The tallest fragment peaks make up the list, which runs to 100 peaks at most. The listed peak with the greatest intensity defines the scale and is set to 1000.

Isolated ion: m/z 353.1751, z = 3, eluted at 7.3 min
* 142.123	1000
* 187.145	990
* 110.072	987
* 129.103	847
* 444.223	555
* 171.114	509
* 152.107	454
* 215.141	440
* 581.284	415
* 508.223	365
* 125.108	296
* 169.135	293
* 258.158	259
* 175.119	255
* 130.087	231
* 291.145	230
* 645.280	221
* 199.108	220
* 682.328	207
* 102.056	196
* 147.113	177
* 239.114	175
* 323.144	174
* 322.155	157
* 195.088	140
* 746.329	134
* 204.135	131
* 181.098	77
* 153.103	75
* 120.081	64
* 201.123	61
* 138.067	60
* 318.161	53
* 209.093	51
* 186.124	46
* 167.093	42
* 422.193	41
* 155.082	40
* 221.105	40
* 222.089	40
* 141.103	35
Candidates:
1) LTPTHGEM(ox)R, probability 0.99
Theoretical neutral mass: 1056.5022 Da | Mass error: +1.2 ppm | Cleavages seen: 6 of 8 | From protein: ATP-binding cassette sub-family F member 1 (ABCF1, Q8NE71) | Protein positions: 675-683 | Precursor neutral mass: 1056.503 Da
Peak assignments: 175.119 -> y1, 322.155 -> y2, 508.223 -> y4, 645.280 -> y5, 323.144 -> y5++, 746.329 -> y6, 422.193 -> y7++, 215.141 -> b2, 258.158 -> y2-CH4SO, 444.223 -> y4-CH4SO, 581.284 -> y5-CH4SO, 291.145 -> y5-CH4SO++, 682.328 -> y6-CH4SO, 187.145 -> a2, 102.056 -> imm(E), 110.072 -> imm(H)

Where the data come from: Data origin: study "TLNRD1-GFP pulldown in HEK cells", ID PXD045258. Taxonomy: Homo sapiens. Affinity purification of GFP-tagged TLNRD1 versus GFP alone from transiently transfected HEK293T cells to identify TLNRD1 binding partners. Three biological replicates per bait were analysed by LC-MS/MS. Digestion of the proteins employed trypsin. The fragmentation method was HCD, and the measurements were made on Orbitrap Fusion Lumos.